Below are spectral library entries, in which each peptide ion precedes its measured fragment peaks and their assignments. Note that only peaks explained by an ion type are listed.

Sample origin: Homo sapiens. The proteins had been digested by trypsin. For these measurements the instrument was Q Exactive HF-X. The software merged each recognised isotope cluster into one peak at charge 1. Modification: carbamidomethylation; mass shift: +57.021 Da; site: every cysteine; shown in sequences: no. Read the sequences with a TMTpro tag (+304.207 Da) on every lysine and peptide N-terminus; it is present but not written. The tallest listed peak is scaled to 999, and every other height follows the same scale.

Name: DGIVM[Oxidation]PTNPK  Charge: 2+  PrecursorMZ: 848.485
247.1106 17 int VM[Oxidation]
295.1395 21 int PTN-H2O
305.2141 198 intact tag
313.1505 43 int PTN
392.2496 75 a1
420.2415 274 b1
451.3201 157 y1
477.2632 200 b2
530.3618 23 y2-H2O
548.3735 999 y2
562.3525 303 a3
590.3478 456 b3
644.4055 14 y3-H2O
645.3879 25 y3-NH3
661.4177 367 a4
671.4052 17 b4-H2O
689.4160 506 b4
763.4654 37 y4
772.4525 287 b5-CH4SO
836.4513 204 b5
842.5095 22 y5-H2O
860.5167 399 y5
943.5545 195 y6-CH4SO
970.5536 38 b7-CH4SO
1007.5516 29 y6
1034.5519 12 b7
1042.6229 62 y7-CH4SO
1084.5967 165 b8-CH4SO
1106.6154 15 y7
1120.5970 15 a8
1148.5961 66 b8
1212.7301 37 y9-CH4SO
1695.9706 160 prec
Assignment confidence: 99%

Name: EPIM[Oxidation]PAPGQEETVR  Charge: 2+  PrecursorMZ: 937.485
112.0872 11 imm(R-NH3)
158.0927 13 y1-NH3
175.1191 152 y1
257.1609 14 y2-NH3
274.1874 31 y2
283.1400 42 int PGQ
305.2143 95 intact tag
316.1324 12 int M[Oxidation]PA
358.1796 66 int PIM[Oxidation]
358.2067 12 y3-NH3
375.2351 75 y3
406.2625 231 a1
412.1829 35 int PGQE
434.2576 999 b1
504.2780 96 y4
526.2699 15 int PIM[Oxidation]PA
531.3102 70 b2
541.2253 40 int PGQEE
616.3998 215 a3
633.3207 23 y5
642.2727 18 int PGQEET
644.3948 211 b3
727.4323 115 b4-CH4SO
761.3809 12 y6
791.4307 74 b4
818.4017 19 y7
895.5234 70 b6-CH4SO
898.4269 62 y8-NH3
915.4536 323 y8
959.5212 37 b6
986.4910 43 y9
1065.5332 17 y10-H2O
1066.5186 51 y10-NH3
1083.5437 639 y10
1166.5804 292 y11-CH4SO
1230.5800 40 y11
1279.6648 43 y12-CH4SO
1376.7178 979 y13-CH4SO
1422.7037 19 y13-H2O
1440.7172 117 y13
1681.8387 50 b13-H2O
1873.9611 137 prec
Assignment confidence: 99%

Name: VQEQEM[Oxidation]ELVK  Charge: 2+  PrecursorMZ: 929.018
305.2142 368 intact tag
376.2880 310 a1
404.2833 726 b1
451.3205 999 y1
532.3425 255 b2
550.3893 274 y2
633.3907 55 a3
661.3843 268 b3
663.4728 171 y3
761.4498 71 a4
789.4445 245 b4
792.5160 99 y4
875.5546 160 y5-CH4SO
890.4931 102 a5
918.4861 119 b5
920.5055 36 prec-NH3++
1001.5218 141 b6-CH4SO
1004.5958 60 y6-CH4SO
1065.5236 54 b6
1130.5656 277 b7-CH4SO
1132.6541 91 y7-CH4SO
1194.5649 90 b7
1243.6512 244 b8-CH4SO
1308.6599 55 y8-NH3
1342.7234 201 b9-CH4SO
Assignment confidence: 99%

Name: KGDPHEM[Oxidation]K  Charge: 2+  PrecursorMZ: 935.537
305.2148 88 intact tag
451.3209 36 y1
534.3588 193 y2-CH4SO
663.4011 69 y3-CH4SO
727.3955 36 y3
737.5203 156 b1
897.5119 349 y5-CH4SO
909.5666 999 b3
961.5110 125 y5
962.5135 153 y5 M+1
Assignment confidence: 90%

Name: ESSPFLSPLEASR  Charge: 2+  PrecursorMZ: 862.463
112.0873 32 imm(R-NH3)
120.0810 26 imm(F)
158.0926 70 y1-NH3
175.1191 293 y1
245.1275 38 y2-NH3
262.1511 36 y2
298.1761 23 int LSP
305.2138 142 intact tag
316.1620 26 y3-NH3
333.1881 226 y3
340.1865 81 int PLE
358.2122 24 int PFL
406.2620 70 a1
411.2234 50 int PLEA
427.2176 25 int SPLE
434.2575 220 b1
462.2307 31 y4
493.2929 24 a2
498.2565 37 int PLEAS
521.2894 100 b2
580.3278 46 a3
590.3106 52 b3-H2O
608.3225 176 b3
655.3409 72 y6-NH3
672.3679 135 y6
741.3888 23 y7-H2O
742.3727 38 y7-NH3
759.4003 105 y7
824.4471 38 a5
852.4436 135 b5
855.4583 18 y8-NH3
872.4827 69 y8
937.5360 22 a6
965.5284 131 b6
1019.5516 39 y9
1024.5670 20 a7
1034.5507 68 b7-H2O
1052.5594 122 b7
1099.5847 19 y10-NH3
1116.6053 357 y10
1203.6364 106 y11
1272.6573 28 y12-H2O
1290.6691 378 y12
1723.9192 999 prec
Assignment confidence: 99%

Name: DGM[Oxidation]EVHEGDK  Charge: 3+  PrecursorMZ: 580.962
110.0718 999 imm(H)
237.1348 62 int VH
239.1140 57 int HE-CO
249.0983 39 int HE-H2O
267.1089 107 int HE
305.2143 89 intact tag
366.1773 25 int EVH
392.2469 47 a1
420.2417 279 b1
439.1563 28 int HEGD
451.3204 185 y1
477.2634 148 b2
495.2377 44 b6++
566.3466 57 y2
623.3688 412 y3
624.2983 81 b3
689.3428 304 b4-CH4SO
725.3448 40 a4
734.4008 53 y4-H2O
752.4122 356 y4
753.3416 279 b4
788.4117 322 b5-CH4SO
824.4139 49 a5
852.4084 148 b5
889.4708 324 y5
1257.6378 53 y9-CH4SO
Assignment confidence: 99%